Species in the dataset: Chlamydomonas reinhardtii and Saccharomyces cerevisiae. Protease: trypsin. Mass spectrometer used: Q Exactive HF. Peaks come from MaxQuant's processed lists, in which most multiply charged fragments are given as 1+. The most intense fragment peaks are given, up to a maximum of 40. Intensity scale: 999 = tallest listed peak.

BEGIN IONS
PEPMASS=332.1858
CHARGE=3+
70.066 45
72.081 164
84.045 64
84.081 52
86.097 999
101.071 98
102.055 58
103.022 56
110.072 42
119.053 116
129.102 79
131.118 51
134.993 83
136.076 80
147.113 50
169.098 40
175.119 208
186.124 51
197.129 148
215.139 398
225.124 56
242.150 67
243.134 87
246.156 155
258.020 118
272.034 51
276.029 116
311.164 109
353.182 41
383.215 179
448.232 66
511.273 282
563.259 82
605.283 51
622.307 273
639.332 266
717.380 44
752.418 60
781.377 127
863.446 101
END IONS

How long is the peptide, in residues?
It contains 8 residues.

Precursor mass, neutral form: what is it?
The neutral mass is 993.536 Da, from (m/z − 1.00728) × 3.

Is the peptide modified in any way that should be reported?
No, none to report.

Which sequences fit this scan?
* LEIQQHAR [0.99]

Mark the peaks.
84.045 -> imm E-18, 86.097 -> imm L/I, 101.071 -> imm Q, 102.055 -> imm E, 110.072 -> imm H, 175.119 -> y1, 215.139 -> a2, 225.124 -> b2-18, 242.150 -> IQ internal, 243.134 -> b2, 246.156 -> y2, 383.215 -> y3, 511.273 -> y4, 622.307 -> y5-17, 639.332 -> y5, 752.418 -> y6, 863.446 -> y7-18

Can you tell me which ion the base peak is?
That's imm L/I at m/z 86.097, in other words the immonium ion of leucine or isoleucine.

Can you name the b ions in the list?
b2.

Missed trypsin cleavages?
No site was missed.